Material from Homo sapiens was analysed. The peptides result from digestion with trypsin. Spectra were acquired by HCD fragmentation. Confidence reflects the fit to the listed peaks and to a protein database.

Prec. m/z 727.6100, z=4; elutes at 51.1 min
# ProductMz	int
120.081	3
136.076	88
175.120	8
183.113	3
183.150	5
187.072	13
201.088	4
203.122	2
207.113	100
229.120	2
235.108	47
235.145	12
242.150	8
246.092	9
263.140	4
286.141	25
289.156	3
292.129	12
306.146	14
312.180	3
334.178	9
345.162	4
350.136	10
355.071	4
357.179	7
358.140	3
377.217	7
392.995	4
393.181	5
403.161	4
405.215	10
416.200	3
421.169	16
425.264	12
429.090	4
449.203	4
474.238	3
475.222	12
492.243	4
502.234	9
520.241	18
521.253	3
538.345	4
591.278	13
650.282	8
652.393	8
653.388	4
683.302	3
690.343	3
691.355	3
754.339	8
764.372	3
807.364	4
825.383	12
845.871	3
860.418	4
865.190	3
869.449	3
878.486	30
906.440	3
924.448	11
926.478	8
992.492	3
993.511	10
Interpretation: AYGEVYAAVMNPINEYKDPENILHR with an M+1 precursor (fairly confident); alternatively AYGEVYAAVMN(deam)PINEYKDPENILHR (doubtful)
Deamidation and a 13C precursor both add about 1 Da.
Modifications: none | Formula: C130H196N34O40S | Calculated monoisotopic mass: 2905.4069 Da | Protein's organism: Homo sapiens | Measured neutral mass: 2906.411 Da (M+1 peak) | Order taken from the database: A1-Y2, P12-I13, N14-K17, P19-E20
Marked peaks (first sequence): 136.08: Y immonium, 175.12: y_1, 187.07: GE internal, 207.11: a_2, 229.12: EV internal, 235.11: b_2, 235.15: VY-28 internal, 242.15: AAV internal, 246.09: MN internal, 263.14: VY internal, 286.14: GEV internal, 292.13: b_3, 306.15: YAA internal, 312.18: y_2, 334.18: VYA internal, 345.16: VMN internal, 350.14: YGE internal, 357.18: INE internal, 393.18: a_4, 403.16: b_4-18, 405.22: VYAA internal, 416.20: AVMN internal, 421.17: b_4, 425.26: y_3, 449.20: YGEV internal, 492.24: a_5, 502.23: b_5-18, 520.24: b_5, 538.35: y_4, 652.39: y_5, 683.30: b_6, 754.34: b_7, 764.37: y_12(2+), 807.36: b_8-18, 825.38: b_8, 869.45: y_14(2+), 878.49: y_7, 906.44: b_9-18, 924.45: b_9, 926.48: y_15(2+), 993.51: y_8